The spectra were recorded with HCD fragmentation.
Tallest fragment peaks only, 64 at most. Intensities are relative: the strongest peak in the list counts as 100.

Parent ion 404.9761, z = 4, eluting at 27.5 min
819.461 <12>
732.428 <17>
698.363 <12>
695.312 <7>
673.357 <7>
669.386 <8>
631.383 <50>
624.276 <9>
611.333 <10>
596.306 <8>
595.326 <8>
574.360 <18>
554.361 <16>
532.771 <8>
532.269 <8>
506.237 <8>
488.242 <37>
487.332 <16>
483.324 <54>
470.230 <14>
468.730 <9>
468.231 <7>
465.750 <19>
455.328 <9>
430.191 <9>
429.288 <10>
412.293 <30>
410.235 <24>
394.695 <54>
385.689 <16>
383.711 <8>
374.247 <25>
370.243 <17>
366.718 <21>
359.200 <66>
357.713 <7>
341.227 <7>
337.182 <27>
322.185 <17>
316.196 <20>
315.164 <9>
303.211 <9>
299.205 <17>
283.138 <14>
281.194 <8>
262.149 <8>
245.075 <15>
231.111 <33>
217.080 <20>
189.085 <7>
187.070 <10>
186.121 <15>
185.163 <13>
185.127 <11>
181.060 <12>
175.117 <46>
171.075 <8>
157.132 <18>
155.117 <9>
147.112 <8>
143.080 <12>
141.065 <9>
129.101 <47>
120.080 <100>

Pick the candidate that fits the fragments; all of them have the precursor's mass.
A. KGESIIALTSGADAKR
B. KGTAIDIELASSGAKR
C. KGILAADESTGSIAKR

C, peptide KGILAADESTGSIAKR. Matches among the b and y ions: 5 for A, 4 for B and 18 for C.

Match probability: 99%
What each peak is: y1 175.117, b2 186.121, b3-H2O 281.194, b3 299.205, y2 303.211, y6 2+ 316.196, y7-H2O 2+ 357.713, y7 2+ 366.718, y3 374.247, y8 2+ 410.235, b4 412.293, a5 455.328, y9-H2O 2+ 465.750, b5 483.324, y4 487.332, y10 2+ 532.269, y10 2+ isotope 532.771, b6 554.361, y5 574.360, y6 631.383, b7 669.386, y7 732.428, y8 819.461